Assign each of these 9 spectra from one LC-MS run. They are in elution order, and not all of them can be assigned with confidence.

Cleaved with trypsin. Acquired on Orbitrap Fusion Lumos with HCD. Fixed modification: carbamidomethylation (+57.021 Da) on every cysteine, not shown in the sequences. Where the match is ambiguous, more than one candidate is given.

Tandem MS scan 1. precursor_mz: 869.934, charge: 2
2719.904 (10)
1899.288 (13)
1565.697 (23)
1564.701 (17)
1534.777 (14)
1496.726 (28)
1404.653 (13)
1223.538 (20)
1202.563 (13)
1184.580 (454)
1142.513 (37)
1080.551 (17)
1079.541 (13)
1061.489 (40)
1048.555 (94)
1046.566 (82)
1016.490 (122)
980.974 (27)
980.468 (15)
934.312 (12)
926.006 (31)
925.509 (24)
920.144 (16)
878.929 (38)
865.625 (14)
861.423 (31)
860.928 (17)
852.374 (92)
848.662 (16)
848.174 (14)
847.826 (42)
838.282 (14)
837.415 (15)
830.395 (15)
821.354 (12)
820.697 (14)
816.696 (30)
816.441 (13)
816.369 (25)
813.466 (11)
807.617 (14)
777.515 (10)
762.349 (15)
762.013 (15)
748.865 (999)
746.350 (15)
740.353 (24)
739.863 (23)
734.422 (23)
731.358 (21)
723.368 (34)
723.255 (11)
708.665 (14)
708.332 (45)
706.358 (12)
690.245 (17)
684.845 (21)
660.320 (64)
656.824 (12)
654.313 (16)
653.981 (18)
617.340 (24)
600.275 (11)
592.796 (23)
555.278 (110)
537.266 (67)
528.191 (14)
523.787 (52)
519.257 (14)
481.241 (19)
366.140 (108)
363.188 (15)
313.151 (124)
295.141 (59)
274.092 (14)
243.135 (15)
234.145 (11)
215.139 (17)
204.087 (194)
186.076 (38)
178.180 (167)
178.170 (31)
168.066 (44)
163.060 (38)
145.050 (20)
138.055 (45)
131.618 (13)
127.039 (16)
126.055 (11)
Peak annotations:
- y2 +SK, 234.145
- y3 +E, 363.188
- y6 +PAE, 660.320
- y7 +A, 731.358
- y10 +PST, 1016.490
- y12 +PA, 1184.580
- y12++, 592.796
- y13++ +Q, 656.824
- y15 +PS, 1496.726
- y15++, 748.865
- b2 +EI, 243.135
- b5 +PSQ, 555.278
- b7 +PA, 723.368
- b11, 1079.541
- y15-H2O++, 739.863
- y15-NH3++, 740.353
- b5-H2O, 537.266
- a2, 215.139
- precursor-H2O++, 860.928
- precursor-NH3++, 861.423
- int. PSQ-H2O, 295.141
- int. PSQ, 313.151
- int. PSQPA, 481.241
- b11 13C, 1080.551
Proposed sequence: EIPSQPAPSTAPAEESK (confidence 0.99)

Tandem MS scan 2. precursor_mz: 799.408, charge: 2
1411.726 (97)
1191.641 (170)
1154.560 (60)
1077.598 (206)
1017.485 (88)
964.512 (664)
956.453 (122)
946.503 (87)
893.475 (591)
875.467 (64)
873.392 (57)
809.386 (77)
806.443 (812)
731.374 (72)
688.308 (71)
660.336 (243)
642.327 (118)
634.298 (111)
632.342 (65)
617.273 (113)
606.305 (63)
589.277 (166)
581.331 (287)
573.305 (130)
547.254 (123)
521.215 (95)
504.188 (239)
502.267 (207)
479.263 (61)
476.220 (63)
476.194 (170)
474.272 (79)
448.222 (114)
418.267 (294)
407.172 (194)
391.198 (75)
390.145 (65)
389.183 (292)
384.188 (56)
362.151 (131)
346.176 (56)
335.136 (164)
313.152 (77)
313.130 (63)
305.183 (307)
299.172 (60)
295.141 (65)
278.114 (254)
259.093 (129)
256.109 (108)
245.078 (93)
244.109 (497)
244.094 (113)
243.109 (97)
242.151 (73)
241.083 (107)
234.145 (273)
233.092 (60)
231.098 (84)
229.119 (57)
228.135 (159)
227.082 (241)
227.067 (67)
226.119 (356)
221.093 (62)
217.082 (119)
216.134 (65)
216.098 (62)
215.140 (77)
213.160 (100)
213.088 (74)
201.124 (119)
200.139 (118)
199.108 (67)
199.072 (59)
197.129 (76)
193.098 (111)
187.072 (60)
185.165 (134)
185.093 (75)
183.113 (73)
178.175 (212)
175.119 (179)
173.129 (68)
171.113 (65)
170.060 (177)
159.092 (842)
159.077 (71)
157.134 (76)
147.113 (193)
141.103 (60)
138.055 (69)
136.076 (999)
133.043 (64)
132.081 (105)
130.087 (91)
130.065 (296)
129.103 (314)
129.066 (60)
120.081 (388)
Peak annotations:
- y1 +K, 147.113
- y2 +S, 234.145
- y3 +A, 305.183
- y4 +L, 418.267
- y5 +Y, 581.331
- y7 +PQ, 806.443
- y8 +S, 893.475
- y9 +A, 964.512
- y10 +L, 1077.598
- y11 +N, 1191.641
- y13 +GY, 1411.726
- b2 +WG, 244.109
- b3 +Y, 407.172
- b4 +N, 521.215
- b5 +L, 634.298
- b9, 1017.485
- y1-H2O, 129.103
- y1-NH3, 130.087
- y2-H2O, 216.134
- y8-H2O, 875.467
- y9-H2O, 946.503
- b4-NH3, 504.188
- b5-NH3, 617.273
- b6-NH3, 688.308
- a5, 606.305
- int. AS, 159.077
- int. SP, 185.093
- int. GY-CO, 193.098
- int. NL-CO, 200.139
- int. GY, 221.093
- int. PQ, 226.119
- int. NL, 228.135
- int. YN, 278.114
- int. SPQ-H2O, 295.141
- int. NLA, 299.172
- int. SPQ, 313.152
- int. GYN, 335.136
- int. ASPQ, 384.188
- int. PQY, 389.183
- int. YNL, 391.198
- int. GYNL, 448.222
- int. PQYL, 502.267
- int. PQYLA, 573.305
- int. PQYLAS, 660.336
- immonium Y, 136.076
- immonium W, 159.092
Proposed sequence: WGYNLASPQYLASK (confidence 0.99)

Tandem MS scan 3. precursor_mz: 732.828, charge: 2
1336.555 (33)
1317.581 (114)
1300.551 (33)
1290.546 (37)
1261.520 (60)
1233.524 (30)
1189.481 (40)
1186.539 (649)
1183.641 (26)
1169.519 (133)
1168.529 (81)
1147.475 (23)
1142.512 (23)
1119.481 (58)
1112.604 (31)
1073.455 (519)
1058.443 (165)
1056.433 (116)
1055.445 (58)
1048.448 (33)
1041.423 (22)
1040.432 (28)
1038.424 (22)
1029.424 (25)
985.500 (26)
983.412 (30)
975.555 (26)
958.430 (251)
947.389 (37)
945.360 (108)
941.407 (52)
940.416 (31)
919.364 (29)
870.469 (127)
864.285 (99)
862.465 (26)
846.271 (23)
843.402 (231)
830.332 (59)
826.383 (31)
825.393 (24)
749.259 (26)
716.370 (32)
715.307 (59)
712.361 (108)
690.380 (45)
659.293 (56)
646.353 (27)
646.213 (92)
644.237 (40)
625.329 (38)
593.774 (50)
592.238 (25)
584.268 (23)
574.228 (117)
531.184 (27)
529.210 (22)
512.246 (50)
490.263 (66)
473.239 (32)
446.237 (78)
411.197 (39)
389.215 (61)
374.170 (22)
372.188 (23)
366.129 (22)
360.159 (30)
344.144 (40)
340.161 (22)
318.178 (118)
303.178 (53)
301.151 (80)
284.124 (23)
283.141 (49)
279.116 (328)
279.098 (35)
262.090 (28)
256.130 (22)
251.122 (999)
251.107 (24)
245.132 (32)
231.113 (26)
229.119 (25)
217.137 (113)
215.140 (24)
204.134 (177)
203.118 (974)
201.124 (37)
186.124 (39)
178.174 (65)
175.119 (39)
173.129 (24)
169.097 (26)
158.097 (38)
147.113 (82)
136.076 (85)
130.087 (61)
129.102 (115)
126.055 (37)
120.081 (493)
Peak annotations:
- y1 +K, 147.113
- y2 +G, 204.134
- y3 +N, 318.178
- y4 +A, 389.215
- y5 +T, 490.263
- y7 +SI, 690.380
- y9 +D(+21.98)M, 958.430
- y10 +D, 1073.455
- y11 +L, 1186.539
- y11++, 593.774
- y12 +M, 1317.581
- y12++, 659.293
- b2 +FM, 279.116
- b5 +LDD(+21.98), 644.237
- b10, 1147.475
- b11 +N, 1261.520
- y1-H2O, 129.102
- y1-NH3, 130.087
- y2-H2O, 186.124
- y3-NH3, 301.151
- y4-NH3, 372.188
- y5-NH3, 473.239
- y9-H2O, 940.416
- y9-NH3, 941.407
- y10-H2O, 1055.445
- y10-NH3, 1056.433
- y11-H2O, 1168.529
- y11-NH3, 1169.519
- a2, 251.122
- a10, 1119.481
- a11, 1233.524
- int. SI-CO, 173.129
- int. SI, 201.124
- int. IT, 215.140
- int. ML-CO, 217.137
- int. LD, 229.119
- int. ML, 245.132
- int. MLD, 360.159
- int. LDD(+21.98), 366.129
- immonium F, 120.081
Proposed sequence: FMLDDMSITANGK plus a sodium ion in place of a proton (+21.982 Da), site not determined (confidence 0.90)

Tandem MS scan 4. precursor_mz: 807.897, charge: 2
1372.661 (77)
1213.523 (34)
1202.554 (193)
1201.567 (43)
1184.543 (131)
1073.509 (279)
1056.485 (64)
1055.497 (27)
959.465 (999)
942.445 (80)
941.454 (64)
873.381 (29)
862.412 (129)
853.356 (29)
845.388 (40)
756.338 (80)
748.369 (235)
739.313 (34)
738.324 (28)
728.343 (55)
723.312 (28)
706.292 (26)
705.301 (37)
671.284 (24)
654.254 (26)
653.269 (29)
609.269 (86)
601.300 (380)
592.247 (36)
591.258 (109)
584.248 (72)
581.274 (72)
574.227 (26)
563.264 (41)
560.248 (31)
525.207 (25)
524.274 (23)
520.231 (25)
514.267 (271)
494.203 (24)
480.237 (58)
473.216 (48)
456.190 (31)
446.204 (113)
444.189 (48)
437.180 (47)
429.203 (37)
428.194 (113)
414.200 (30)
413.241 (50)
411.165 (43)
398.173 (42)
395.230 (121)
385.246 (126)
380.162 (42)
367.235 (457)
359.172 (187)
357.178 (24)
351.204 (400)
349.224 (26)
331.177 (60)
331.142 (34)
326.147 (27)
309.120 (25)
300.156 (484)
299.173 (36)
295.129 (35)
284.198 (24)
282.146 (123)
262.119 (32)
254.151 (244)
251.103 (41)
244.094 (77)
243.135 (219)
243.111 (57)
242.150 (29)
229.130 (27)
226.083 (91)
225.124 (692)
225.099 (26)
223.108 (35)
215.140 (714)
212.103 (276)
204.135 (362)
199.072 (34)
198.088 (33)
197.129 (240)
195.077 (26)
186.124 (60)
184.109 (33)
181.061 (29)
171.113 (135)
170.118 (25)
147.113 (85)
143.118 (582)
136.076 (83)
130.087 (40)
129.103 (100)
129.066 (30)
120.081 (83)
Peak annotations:
- y1 +K, 147.113
- y2 +G, 204.135
- y3 +F, 351.204
- y4 +Y, 514.267
- y5 +S, 601.300
- y6 +F, 748.369
- y7 +N, 862.412
- y8 +P, 959.465
- y8++, 480.237
- y9 +N, 1073.509
- y10 +Q(+0.98), 1202.554
- y12 +GI, 1372.661
- b2 +EL, 243.135
- b3 +G, 300.156
- b4 +I, 413.241
- y1-H2O, 129.103
- y1-NH3, 130.087
- y2-H2O, 186.124
- y7-NH3, 845.388
- y8-H2O, 941.454
- y8-NH3, 942.445
- y9-H2O, 1055.497
- y9-NH3, 1056.485
- y10-H2O, 1184.543
- b2-H2O, 225.124
- b3-H2O, 282.146
- b4-H2O, 395.230
- b5-H2O, 524.274
- a2, 215.140
- a4, 385.246
- int. LG-CO, 143.118
- int. LG, 171.113
- int. NP-CO, 184.109
- int. NP, 212.103
- int. SY-CO, 223.108
- int. Q(+0.98)N, 244.094
- int. SY, 251.103
- int. NF, 262.119
- int. LGI, 284.198
- int. NPN, 326.147
- int. IQ(+0.98)N, 357.178
- int. PNF, 359.172
- int. FSY-H2O, 380.162
- int. FSY, 398.173
- int. GIQ(+0.98)N, 414.200
- int. PNFS, 446.204
- int. NPNF, 473.216
- int. PNFSY, 609.269
- int. PNFSYF, 756.338
- immonium F, 120.081
- immonium Y, 136.076
Proposed sequence: ELGIQ(+0.98)NPNFSYFGK (confidence 0.99)

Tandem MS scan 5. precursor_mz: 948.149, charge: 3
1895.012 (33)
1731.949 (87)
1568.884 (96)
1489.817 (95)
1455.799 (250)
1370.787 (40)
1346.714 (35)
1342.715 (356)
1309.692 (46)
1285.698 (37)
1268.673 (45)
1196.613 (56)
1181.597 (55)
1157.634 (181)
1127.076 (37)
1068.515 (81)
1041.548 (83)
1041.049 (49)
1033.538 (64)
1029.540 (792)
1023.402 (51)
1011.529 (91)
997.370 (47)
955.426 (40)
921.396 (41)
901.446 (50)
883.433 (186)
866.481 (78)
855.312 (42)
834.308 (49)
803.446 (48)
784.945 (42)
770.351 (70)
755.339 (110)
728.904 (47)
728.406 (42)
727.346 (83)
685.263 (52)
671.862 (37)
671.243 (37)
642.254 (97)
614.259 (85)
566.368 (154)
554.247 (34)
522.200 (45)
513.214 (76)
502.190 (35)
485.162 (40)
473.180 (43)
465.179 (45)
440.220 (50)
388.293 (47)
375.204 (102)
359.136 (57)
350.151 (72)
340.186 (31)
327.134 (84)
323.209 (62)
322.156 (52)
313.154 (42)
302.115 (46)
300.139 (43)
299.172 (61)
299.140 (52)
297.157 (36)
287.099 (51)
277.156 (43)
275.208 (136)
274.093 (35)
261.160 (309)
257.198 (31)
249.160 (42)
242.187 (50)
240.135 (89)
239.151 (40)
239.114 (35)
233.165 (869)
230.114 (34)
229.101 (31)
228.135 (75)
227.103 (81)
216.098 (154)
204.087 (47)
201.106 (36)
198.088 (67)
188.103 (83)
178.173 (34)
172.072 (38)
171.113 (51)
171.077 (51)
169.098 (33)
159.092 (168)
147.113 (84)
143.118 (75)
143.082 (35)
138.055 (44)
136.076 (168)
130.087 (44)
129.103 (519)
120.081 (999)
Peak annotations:
- y1 +K, 147.113
- y2 +K, 275.208
- y3 +L, 388.293
- y8, 803.446
- y10 +PE, 1029.540
- y11 +K, 1157.634
- y12 +Q, 1285.698
- y13 +G, 1342.715
- y13++, 671.862
- y14 +L, 1455.799
- y14++, 728.406
- y15 +I, 1568.884
- y15++, 784.945
- y16 +Y, 1731.949
- y16++, 866.481
- y17 +Y, 1895.012
- y18++ +W, 1041.049
- y20++ +GD, 1127.076
- b2 +FL, 261.160
- b3 +N, 375.204
- y1-H2O, 129.103
- y1-NH3, 130.087
- y2-H2O, 257.198
- y10-H2O, 1011.529
- y12-NH3, 1268.673
- a2, 233.165
- int. LG-CO, 143.118
- int. LG, 171.113
- int. NG, 172.072
- int. NT-CO, 188.103
- int. NT-H2O, 198.088
- int. NT, 216.098
- int. PE, 227.103
- int. LN, 228.135
- int. LK, 242.187
- int. YI-CO, 249.160
- int. YI, 277.156
- int. NGD, 287.099
- int. YY-CO, 299.140
- int. LGQ, 299.172
- int. DW, 302.115
- int. WY-CO, 322.156
- int. YY, 327.134
- int. WY, 350.151
- int. GDW, 359.136
- int. YYI, 440.220
- int. DWY, 465.179
- int. NGDW, 473.180
- int. WYY, 513.214
- int. GDWY, 522.200
- immonium F, 120.081
- immonium Y, 136.076
- immonium W, 159.092
- y14++ 13C, 728.904
- y18++ 13C, 1041.548
Proposed sequence: FLNTNGDWYYILGQKPED(-18.01)GGGFLKK (confidence 0.80) or something else (confidence 0.20)

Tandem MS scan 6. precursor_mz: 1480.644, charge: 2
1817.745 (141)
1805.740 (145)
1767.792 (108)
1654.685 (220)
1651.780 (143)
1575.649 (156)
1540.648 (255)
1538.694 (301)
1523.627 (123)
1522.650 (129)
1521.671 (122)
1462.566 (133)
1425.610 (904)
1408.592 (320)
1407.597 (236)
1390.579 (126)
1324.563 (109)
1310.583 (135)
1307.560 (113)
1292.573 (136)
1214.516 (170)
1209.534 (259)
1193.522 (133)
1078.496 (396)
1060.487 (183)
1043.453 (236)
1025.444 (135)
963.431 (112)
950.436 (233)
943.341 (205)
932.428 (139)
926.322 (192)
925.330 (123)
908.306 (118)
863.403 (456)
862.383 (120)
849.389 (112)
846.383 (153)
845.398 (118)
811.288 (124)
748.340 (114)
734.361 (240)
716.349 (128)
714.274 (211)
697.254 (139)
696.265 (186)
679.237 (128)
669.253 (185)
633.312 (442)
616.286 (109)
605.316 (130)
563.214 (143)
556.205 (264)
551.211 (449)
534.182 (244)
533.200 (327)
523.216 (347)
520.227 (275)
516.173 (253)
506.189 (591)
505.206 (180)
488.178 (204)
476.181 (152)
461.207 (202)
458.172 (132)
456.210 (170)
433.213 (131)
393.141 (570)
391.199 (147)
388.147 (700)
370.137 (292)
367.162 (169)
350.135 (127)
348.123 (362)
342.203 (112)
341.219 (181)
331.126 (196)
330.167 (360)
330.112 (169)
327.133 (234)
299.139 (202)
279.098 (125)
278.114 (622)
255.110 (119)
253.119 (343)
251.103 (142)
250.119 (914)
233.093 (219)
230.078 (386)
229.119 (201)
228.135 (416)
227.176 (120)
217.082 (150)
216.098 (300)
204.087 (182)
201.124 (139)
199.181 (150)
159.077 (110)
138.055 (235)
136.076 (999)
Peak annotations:
- y2 +YA, 253.119
- y3 +N, 367.162
- b2 +GT, 159.077
- b4 +ND, 388.147
- b5 +Y, 551.211
- b6 +Y, 714.274
- b8 +ND, 943.341
- b13, 1462.566
- b14 +L, 1575.649
- b16 +TE, 1805.740
- y3-NH3, 350.135
- b3-H2O, 255.110
- b4-H2O, 370.137
- b5-H2O, 533.200
- b5-NH3, 534.182
- b6-H2O, 696.265
- b6-NH3, 697.254
- b7-NH3, 811.288
- b8-H2O, 925.330
- b8-NH3, 926.322
- a5, 523.216
- int. NDP, 327.133
- int. MTD-H2O, 330.112
- int. TDL, 330.167
- int. TND, 331.126
- int. LIN, 341.219
- int. DLI, 342.203
- int. MTD, 348.123
- int. INY, 391.199
- int. NDY, 393.141
- int. MTDL, 461.207
- int. ESQM, 476.181
- int. PNGNH, 520.227
- int. NDYY, 556.205
- int. PNGNHL, 633.312
- immonium Y, 136.076
Proposed sequence: GTNDYYNDPNGNHLTESQMTDLINYA (confidence 0.90)

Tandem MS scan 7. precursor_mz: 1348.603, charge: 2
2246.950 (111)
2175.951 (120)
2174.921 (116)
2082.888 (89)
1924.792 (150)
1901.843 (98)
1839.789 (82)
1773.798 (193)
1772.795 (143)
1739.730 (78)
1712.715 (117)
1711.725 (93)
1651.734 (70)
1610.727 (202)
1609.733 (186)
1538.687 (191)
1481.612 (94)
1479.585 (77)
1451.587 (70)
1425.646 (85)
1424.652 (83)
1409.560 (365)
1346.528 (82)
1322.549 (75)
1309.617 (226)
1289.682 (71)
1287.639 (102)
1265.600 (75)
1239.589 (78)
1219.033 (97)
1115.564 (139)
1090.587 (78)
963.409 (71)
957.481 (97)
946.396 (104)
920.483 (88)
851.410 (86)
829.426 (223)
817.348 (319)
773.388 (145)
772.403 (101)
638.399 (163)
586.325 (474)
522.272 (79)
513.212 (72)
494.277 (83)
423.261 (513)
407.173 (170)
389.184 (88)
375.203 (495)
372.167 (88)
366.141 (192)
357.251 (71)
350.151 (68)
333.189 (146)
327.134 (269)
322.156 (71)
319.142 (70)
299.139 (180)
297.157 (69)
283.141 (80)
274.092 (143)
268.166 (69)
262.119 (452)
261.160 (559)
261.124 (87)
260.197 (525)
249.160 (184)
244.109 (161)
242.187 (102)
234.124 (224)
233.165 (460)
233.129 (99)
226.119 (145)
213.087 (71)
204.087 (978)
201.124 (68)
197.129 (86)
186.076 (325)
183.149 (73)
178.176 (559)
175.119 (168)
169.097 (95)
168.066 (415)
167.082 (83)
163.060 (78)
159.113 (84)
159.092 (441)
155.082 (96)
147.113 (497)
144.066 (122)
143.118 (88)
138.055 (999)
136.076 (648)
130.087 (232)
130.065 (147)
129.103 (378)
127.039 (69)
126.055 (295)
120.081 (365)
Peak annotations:
- y1 +K, 147.113
- y2 +L, 260.197
- y3 +Y, 423.261
- y4 +Y, 586.325
- y5 +W, 772.403
- y6 +G, 829.426
- y7 +Q, 957.481
- y9 +SA, 1115.564
- y11 +AT, 1287.639
- y12 +D(+21.98), 1424.652
- y13 +N, 1538.687
- y14 +A, 1609.733
- y15 +Y, 1772.795
- y16 +E, 1901.843
- y19 +GTD, 2174.921
- b2 +IF, 261.160
- b3 +N, 375.203
- b4 +F, 522.272
- b12, 1409.560
- b16, 1739.730
- b18 +QG, 1924.792
- y1-H2O, 129.103
- y1-NH3, 130.087
- y2-H2O, 242.187
- a2, 233.165
- a4, 494.277
- a16, 1711.725
- int. NFG, 319.142
- int. QGW, 372.167
- int. GWY, 407.173
- int. WYY, 513.212
- immonium F, 120.081
- immonium Y, 136.076
- immonium W, 159.092
- y12 13C, 1425.646
- y14 13C, 1610.727
- a16 13C, 1712.715
- y15 13C, 1773.798
Proposed sequence: IFNFGTDEYANDATSAQGWYYLK and a sodium ion in place of a proton (+21.982 Da), position not fixed by the fragments (confidence 0.90)

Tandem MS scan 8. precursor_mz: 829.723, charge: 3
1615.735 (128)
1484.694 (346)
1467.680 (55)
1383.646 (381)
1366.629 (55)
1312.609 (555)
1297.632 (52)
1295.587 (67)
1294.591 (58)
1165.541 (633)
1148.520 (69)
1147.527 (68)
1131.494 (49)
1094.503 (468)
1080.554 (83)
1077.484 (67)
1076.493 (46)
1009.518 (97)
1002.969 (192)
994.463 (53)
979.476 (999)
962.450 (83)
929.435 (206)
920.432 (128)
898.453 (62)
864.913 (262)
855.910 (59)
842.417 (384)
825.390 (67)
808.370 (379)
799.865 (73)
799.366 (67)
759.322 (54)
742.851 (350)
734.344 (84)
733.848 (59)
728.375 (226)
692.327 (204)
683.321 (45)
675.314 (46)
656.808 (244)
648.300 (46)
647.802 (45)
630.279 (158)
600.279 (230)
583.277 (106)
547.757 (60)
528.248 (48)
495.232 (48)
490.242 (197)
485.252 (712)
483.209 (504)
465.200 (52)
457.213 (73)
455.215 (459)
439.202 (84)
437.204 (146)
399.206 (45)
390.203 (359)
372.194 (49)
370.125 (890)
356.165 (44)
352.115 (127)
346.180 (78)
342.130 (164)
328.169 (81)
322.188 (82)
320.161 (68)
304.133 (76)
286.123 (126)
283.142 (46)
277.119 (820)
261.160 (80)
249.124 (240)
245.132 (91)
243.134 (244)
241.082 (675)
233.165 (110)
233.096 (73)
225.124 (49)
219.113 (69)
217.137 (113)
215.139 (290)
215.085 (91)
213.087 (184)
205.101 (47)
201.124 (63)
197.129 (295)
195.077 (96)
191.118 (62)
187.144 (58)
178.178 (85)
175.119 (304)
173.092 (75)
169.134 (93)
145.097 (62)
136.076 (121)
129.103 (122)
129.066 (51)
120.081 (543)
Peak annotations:
- y1 +R, 175.119
- y2 +F, 322.188
- y3 +Y, 485.252
- y4 +D, 600.279
- y5 +K, 728.375
- y6 +N, 842.417
- y7 +H, 979.476
- y7++, 490.242
- y8 +D, 1094.503
- y8++, 547.757
- y9 +A, 1165.541
- y9++, 583.277
- y10 +F, 1312.609
- y10++, 656.808
- y11 +A, 1383.646
- y11++, 692.327
- y12 +T, 1484.694
- y12++, 742.851
- y13 +M, 1615.735
- y13++, 808.370
- y14++ +L, 864.913
- y15++ +E, 929.435
- y16++ +F, 1002.969
- b2 +E(-18.01)E, 241.082
- b3 +E, 370.125
- b4 +I, 483.209
- b5 +F, 630.279
- b6 +E, 759.322
- y6-NH3, 825.390
- y7-NH3, 962.450
- y8-H2O, 1076.493
- y8-NH3, 1077.484
- y9-H2O, 1147.527
- y9-NH3, 1148.520
- y10-H2O, 1294.591
- y10-NH3, 1295.587
- y10-H2O++, 647.802
- y10-NH3++, 648.300
- y11-NH3, 1366.629
- y11-H2O++, 683.321
- y12-NH3, 1467.680
- y12-H2O++, 733.848
- y12-NH3++, 734.344
- y13-H2O++, 799.366
- y13-NH3++, 799.865
- y14-H2O++, 855.910
- y15-H2O++, 920.432
- y16-NH3++, 994.463
- b3-H2O, 352.115
- b4-H2O, 465.200
- a2, 213.087
- a3, 342.130
- a4, 455.215
- int. TA-CO, 145.097
- int. TA, 173.092
- int. AF-CO, 191.118
- int. MT-CO, 205.101
- int. MT-H2O, 215.085
- int. EI-CO, 215.139
- int. LM-CO, 217.137
- int. AF, 219.113
- int. EI-H2O, 225.124
- int. MT, 233.096
- int. IF-CO, 233.165
- int. EI, 243.134
- int. LM, 245.132
- int. FE-CO, 249.124
- int. IF, 261.160
- int. FE, 277.119
- int. MTA-H2O, 286.123
- int. MTA, 304.133
- int. TAF, 320.161
- int. LMT-H2O, 328.169
- int. LMT, 346.180
- int. EIF-H2O, 372.194
- int. EIF, 390.203
- int. DHNK, 495.232
- immonium F, 120.081
- immonium Y, 136.076
Proposed sequence: E(-18.01)EEIFELMTAFADHNKDYFR (confidence 0.30) or EE(-18.01)EIFELMTAFADHNKDYFR (confidence 0.30) or EEE(-18.01)IFELMTAFADHNKDYFR (confidence 0.30)

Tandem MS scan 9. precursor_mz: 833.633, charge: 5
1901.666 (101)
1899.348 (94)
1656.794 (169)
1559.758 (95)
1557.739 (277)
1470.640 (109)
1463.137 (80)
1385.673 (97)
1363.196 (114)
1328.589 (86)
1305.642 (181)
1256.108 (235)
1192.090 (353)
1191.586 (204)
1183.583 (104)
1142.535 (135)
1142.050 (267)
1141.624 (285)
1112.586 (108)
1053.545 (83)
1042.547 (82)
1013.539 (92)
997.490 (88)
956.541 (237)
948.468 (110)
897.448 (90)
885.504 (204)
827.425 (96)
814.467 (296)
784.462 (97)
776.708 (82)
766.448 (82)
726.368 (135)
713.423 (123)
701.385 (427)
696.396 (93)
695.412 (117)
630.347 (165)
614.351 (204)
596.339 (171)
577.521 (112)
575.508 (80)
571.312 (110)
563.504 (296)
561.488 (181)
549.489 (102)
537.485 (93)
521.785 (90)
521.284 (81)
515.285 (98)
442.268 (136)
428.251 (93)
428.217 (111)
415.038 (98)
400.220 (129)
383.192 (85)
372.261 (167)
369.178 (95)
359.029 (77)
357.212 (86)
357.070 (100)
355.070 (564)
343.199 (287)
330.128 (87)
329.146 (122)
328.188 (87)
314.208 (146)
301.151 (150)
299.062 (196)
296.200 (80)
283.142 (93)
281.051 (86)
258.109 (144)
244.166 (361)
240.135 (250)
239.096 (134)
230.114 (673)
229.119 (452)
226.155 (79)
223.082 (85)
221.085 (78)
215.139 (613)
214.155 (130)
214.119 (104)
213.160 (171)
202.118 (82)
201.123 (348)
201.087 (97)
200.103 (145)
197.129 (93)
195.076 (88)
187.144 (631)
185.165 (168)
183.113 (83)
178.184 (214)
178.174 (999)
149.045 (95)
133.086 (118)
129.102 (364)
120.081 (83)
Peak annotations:
- y2 +PK, 244.166
- y3 +K, 372.261
- y5 +EE, 630.347
- y6 +A, 701.385
- y7 +I, 814.467
- y8 +A, 885.504
- y9 +A, 956.541
- y11 +GQ, 1141.624
- y11++, 571.312
- y15, 1557.739
- y16 +V, 1656.794
- y19++ +VTH, 997.490
- y22++ +GTM, 1142.050
- y23++ +V, 1191.586
- y24++ +E, 1256.108
- y25++ +V, 1305.642
- b2 +TL, 215.139
- b3 +V, 314.208
- b4 +N, 428.251
- b5 +S, 515.285
- b6 +V, 614.351
- b7 +V, 713.423
- b8 +A, 784.462
- b11 +QEA, 1112.586
- y1-H2O, 129.102
- y2-H2O, 226.155
- b2-H2O, 197.129
- b3-H2O, 296.200
- b6-H2O, 596.339
- b7-H2O, 695.412
- b7-NH3, 696.396
- b8-H2O, 766.448
- a2, 187.144
- int. VNS-H2O, 283.142
- int. VNS, 301.151
- int. VEV, 328.188
- int. AQE, 329.146
- int. AEE, 330.128
- int. TQI, 343.199
- int. SVVA, 357.212
- int. VNSV, 400.220
- int. VAQE, 428.217
- int. VTQI, 442.268
- y23++ 13C, 1192.090
Proposed sequence: TLVNSVVAQEAVTQIVEVGTMVTHVGDEN(+0.98)GQAAIAEEKPK as its M+1 isotope (confidence 0.85) or something else (confidence 0.15)